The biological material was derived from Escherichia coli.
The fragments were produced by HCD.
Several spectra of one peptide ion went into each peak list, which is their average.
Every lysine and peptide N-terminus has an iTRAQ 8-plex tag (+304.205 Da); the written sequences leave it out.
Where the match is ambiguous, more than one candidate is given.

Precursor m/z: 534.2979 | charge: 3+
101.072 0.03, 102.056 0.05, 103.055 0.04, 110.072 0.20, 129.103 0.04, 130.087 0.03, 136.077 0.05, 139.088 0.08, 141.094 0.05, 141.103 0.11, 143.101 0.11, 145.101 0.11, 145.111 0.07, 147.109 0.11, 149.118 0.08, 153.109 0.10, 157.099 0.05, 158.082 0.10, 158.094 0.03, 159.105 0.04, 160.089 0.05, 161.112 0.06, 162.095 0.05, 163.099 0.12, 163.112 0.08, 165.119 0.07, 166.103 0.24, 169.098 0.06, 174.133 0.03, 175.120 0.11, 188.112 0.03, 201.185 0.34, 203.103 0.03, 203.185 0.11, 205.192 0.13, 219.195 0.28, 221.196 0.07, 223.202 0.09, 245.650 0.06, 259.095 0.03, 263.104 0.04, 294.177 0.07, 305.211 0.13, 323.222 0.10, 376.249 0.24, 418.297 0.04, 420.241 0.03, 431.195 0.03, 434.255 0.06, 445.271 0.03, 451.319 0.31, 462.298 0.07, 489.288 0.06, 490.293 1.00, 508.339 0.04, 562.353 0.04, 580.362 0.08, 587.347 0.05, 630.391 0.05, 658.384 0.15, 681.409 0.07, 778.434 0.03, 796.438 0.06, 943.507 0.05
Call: ANPAFDTEK (0.99)
Mods: only the fixed ones
Monoisotopic mass: 1599.8718 Da
Bonds covered: 8 of 8
Species: Escherichia coli
Fragment annotation:
102.06	imm(E)
305.21	whole tag
376.25	b1
431.20	internal-PAFD
451.32	y1
462.30	a2
490.29	b2
562.35	y2-H2O
580.36	y2
587.35	b3
630.39	a4
658.38	b4
681.41	y3
778.43	y4-H2O
796.44	y4
943.51	y5